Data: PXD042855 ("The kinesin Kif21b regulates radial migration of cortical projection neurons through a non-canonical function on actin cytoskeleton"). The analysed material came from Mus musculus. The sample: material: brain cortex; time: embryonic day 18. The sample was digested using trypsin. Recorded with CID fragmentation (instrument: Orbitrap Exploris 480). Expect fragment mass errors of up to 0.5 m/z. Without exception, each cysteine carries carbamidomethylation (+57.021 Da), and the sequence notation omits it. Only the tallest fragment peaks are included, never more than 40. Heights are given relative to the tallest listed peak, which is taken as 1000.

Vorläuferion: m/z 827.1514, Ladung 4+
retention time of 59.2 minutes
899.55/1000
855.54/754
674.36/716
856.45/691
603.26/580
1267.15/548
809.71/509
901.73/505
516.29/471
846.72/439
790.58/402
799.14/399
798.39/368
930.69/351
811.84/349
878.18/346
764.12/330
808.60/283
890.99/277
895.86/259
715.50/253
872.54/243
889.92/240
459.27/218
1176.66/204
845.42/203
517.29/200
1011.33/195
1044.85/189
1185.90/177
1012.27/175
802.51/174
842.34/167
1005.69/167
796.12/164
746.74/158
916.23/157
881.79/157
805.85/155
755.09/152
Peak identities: 459.27 = y4, 516.29 = y5 +G, 603.26 = y6 +S, 674.36 = y7 +A, 798.39 = y16++, 764.12 = b14++, 899.55 = b17++ +ALS, 1185.90 = b23++, 1267.15 = b24++ +Y, 1176.66 = b23-H2O++, 755.09 = y15++ or b14-H2O++, 517.29 = y5 13C
Ranking:
1) AITSAQGEHQIN(+0.98)QM(+15.99)ALSPSGSMLYVASGNAVR (20%)
2) AITSAQGEHQINQ(+0.98)M(+15.99)ALSPSGSMLYVASGNAVR (20%)
3) AITSAQGEHQ(+0.98)INQM(+15.99)ALSPSGSMLYVASGNAVR (15%)
4) AITSAQ(+0.98)GEHQINQM(+15.99)ALSPSGSMLYVASGNAVR (15%)
5) none of these (30%)
The peaks do not settle the modification site.
Neutral mass: 3304.576 Da